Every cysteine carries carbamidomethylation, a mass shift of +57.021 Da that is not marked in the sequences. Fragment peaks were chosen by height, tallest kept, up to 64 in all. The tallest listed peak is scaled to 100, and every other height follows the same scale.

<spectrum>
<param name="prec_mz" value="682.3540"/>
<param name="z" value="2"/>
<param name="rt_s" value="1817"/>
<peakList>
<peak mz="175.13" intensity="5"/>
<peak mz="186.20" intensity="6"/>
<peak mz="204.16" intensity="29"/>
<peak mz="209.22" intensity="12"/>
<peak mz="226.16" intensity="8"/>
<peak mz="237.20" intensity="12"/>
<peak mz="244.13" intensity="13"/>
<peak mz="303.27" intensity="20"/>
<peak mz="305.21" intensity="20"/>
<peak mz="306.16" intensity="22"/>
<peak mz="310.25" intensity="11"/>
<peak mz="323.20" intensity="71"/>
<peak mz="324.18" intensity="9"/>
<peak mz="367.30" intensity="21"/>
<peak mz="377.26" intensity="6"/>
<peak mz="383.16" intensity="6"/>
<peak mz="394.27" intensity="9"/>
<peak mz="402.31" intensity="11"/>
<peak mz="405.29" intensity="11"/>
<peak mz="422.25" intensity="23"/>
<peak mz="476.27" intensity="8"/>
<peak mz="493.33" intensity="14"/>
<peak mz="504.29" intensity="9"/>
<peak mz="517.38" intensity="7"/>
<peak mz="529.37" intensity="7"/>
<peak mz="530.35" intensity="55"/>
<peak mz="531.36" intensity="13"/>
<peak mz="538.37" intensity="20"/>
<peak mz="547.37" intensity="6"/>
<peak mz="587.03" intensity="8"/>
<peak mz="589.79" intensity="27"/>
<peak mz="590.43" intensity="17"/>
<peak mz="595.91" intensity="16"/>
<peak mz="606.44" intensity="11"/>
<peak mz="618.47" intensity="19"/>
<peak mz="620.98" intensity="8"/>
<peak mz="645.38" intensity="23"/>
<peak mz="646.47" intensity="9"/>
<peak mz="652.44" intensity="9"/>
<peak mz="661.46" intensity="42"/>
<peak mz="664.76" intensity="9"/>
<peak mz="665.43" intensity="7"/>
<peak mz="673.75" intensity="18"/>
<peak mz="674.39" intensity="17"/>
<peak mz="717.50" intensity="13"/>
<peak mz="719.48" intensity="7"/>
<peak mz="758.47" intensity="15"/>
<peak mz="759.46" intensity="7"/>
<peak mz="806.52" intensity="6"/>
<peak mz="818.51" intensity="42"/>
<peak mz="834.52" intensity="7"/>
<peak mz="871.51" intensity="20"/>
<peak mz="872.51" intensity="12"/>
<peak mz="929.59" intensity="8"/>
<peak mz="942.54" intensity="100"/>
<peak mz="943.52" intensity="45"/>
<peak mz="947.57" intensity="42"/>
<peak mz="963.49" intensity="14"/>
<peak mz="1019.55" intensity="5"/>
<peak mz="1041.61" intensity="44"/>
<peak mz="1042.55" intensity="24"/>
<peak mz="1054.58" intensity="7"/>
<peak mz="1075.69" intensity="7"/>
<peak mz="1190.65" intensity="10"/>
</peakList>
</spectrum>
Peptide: ANHVALIDYGYK
Assignment confidence: 99%
Chemical formula: C63H94N16O18 | Calculated mass: 1362.6932 Da | Matched intensity: 57% | Backbone bonds with an ion: 9 of 11 | Neutral mass: 1362.693 Da | Stretches of unproven order: A1-N2, Y11-K12
Labelled peaks:
- 186.20: b2
- 305.21: b3-H2O
- 306.16: b3-NH3
- 310.25: y2
- 323.20: b3
- 367.30: y3
- 394.27: a4
- 405.29: b4-NH3
- 422.25: b4
- 476.27: b5-NH3
- 493.33: b5
- 530.35: y4
- 531.36: y4 iso1
- 589.79: y10 2+
- 606.44: b6
- 645.38: y5
- 646.47: y5 iso1
- 719.48: b7
- 758.47: y6
- 759.46: y6 iso1
- 806.52: a8
- 834.52: b8
- 871.51: y7
- 872.51: y7 iso1
- 942.54: y8
- 943.52: y8 iso1
- 1041.61: y9
- 1042.55: y9 iso1
- 1054.58: b10

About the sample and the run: The sample: organism: enrichment culture (Acetobacterium wieringae and Comamonas sp.); material: cells; medium: H2/bicarbonate minimal medium; treatment: isoprene; time: 10 days. Digest: trypsin. Fragment spectra were generated by HCD and measured on Orbitrap Fusion Lumos. Fragment m/z values are accurate only to about 0.5.